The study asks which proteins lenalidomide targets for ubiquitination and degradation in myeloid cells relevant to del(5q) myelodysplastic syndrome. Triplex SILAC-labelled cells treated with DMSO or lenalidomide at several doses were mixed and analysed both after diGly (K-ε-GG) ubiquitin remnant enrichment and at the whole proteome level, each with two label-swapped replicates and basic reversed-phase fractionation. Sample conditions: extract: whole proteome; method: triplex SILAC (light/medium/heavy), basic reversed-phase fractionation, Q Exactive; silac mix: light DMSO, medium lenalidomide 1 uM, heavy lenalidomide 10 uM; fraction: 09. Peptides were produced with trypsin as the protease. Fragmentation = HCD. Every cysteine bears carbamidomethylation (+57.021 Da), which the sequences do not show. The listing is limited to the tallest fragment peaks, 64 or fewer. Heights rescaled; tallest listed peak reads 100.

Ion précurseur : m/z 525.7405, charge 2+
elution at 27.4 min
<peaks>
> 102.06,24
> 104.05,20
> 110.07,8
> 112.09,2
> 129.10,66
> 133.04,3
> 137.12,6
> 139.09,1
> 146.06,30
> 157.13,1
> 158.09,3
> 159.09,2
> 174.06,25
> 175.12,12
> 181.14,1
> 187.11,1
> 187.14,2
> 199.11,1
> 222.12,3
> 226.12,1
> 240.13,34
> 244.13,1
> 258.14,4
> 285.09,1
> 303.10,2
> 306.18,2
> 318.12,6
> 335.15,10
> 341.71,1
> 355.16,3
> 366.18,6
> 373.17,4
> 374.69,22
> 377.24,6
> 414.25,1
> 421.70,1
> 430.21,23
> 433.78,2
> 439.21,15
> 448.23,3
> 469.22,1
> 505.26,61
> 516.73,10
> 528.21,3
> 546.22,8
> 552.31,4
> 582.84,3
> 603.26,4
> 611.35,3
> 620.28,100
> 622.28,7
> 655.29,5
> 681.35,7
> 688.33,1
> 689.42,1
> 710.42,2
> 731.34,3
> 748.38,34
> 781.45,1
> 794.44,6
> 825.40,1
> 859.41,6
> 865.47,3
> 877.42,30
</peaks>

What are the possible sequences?
  [+42.0106]-MEKDGLCR [99%]

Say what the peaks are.
Imm-E	102.06
Imm-M	104.05
Imm-R-NH3	112.09
Imm-C(cam)	133.04
a_1	146.06
y_1-NH3	158.09
b_1	174.06
y_1	175.12
internal-EK-H2O	240.13
internal-KD	244.13
internal-EK	258.14
b_2-H2O	285.09
b_2	303.10
y_2-NH3	318.12
y_2	335.15
internal-EKD-H2O	355.16
y_6-NH3²⁺	366.18
internal-EKD	373.17
y_6²⁺	374.69
y_7-H2O²⁺	430.21
y_7²⁺	439.21
y_3	448.23
y_4	505.26
parent-H2O²⁺	516.73
b_4-H2O	528.21
b_4	546.22
y_5-NH3	603.26
y_5	620.28
y_6-NH3	731.34
y_6	748.38
y_7-H2O	859.41
y_7	877.42

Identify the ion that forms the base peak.
m/z 620.28 is identified as y_5, representing the last 5 residues (DGLCR), charge 1+.

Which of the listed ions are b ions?
b1, b2 and b4.

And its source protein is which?
Cyclin-dependent kinase 6 (CDK6, Q00534), residues 1 to 8.